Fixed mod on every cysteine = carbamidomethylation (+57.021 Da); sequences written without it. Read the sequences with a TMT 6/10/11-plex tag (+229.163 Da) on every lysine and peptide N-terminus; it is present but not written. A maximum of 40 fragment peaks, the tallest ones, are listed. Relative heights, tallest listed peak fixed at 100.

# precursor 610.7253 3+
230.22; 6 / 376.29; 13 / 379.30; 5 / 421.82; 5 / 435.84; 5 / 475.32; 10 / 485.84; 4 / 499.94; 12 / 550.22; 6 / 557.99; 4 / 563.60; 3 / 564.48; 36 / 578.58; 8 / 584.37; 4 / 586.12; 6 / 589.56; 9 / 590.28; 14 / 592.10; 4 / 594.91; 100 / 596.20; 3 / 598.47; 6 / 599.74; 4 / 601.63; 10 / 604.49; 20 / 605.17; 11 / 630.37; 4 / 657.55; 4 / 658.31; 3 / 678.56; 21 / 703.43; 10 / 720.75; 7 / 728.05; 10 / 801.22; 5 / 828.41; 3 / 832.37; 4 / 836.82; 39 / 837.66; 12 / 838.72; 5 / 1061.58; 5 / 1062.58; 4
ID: KIGLQEVEVK [0.99]
Formula: C75[13C]12H151N16[15N]3O22; Calculated mass: 1829.1595 Da; Precursor error: -2.9 ppm; Explained intensity: 32%; Bond coverage: 7 of 9; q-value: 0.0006; Order not shown by the fragments: K1-G3
Ion assignments: 376.29 y1, 379.30 b3++, 435.84 b4++, 475.32 y2, 499.94 b5++, 564.48 b6++, 604.49 y3, 678.56 b8++, 703.43 y4, 728.05 b9++, 832.37 y5

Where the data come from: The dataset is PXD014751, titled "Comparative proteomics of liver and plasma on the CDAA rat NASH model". Organism: Rattus norvegicus. Recorded for this sample: strain: Han Wistar (RjHan:WI); time: 12 weeks on diet; diet: CDAA and CSAA animals mixed in one TMT plex. Peptides were generated by digestion with trypsin. Fragmentation by CID; spectra measured on Orbitrap Fusion Lumos. Low-resolution MS/MS; allow 0.5 m/z on fragment masses.